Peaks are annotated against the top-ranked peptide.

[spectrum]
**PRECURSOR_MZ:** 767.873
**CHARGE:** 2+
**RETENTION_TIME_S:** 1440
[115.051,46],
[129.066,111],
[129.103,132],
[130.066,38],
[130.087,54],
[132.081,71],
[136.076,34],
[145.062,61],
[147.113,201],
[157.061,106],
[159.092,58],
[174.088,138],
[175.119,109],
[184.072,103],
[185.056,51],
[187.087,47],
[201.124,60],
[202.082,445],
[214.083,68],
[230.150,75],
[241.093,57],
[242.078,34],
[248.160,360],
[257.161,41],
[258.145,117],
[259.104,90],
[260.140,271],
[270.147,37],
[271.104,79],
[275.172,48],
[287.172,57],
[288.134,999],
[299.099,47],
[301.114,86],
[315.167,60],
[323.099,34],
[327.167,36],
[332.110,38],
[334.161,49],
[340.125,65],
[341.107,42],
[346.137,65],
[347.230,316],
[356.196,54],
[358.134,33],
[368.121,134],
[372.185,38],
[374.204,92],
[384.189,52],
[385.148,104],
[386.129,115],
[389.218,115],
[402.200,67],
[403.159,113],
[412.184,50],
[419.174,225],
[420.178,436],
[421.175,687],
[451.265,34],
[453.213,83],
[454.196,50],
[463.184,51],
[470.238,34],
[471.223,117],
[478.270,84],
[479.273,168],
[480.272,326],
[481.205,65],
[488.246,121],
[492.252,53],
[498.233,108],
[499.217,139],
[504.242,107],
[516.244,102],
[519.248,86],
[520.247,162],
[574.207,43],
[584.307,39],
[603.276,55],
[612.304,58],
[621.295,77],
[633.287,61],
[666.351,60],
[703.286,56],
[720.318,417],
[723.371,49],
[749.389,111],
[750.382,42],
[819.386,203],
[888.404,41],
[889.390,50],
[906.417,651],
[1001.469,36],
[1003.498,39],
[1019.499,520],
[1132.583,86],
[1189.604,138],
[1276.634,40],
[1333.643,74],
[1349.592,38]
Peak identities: {"y1": 147.113, "y2": 275.172, "y3": 389.218, "y4": 504.242, "y5": 633.287, "y6": 720.318, "y7": 819.386, "y8": 906.417, "y9": 1019.499, "y10": 1132.583, "y11": 1189.604, "y12": 1276.634, "b2": 202.082, "b3": 259.104, "b4": 346.137, "b5": 403.159, "b6": 516.244, "y1-18": 129.103, "y1-17": 130.087, "y2-18": 257.161, "y2-17": 258.145, "y3-17": 372.185, "y6-17": 703.286, "y8-18": 888.404, "y8-17": 889.390, "b2-18": 184.072, "b2-17": 185.056, "b3-18": 241.093, "b3-17": 242.078, "b5-18": 385.148, "b5-17": 386.129, "b6-18": 498.233, "b6-17": 499.217, "b7-17": 612.304, "a2": 174.088, "a6": 488.246, "GSGI internal": 315.167, "SED internal": 332.110, "DNQ internal": 358.134}
Peptide candidates:
  NSGSGIISVSEDNQK, 0.99
Modified residues: none | Matched intensity: 42% | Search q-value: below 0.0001 | Neutral mass: 1533.731 Da | Residues the ladder does not order: N1-S2

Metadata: enzyme=trypsin. Fragment ions were generated by HCD.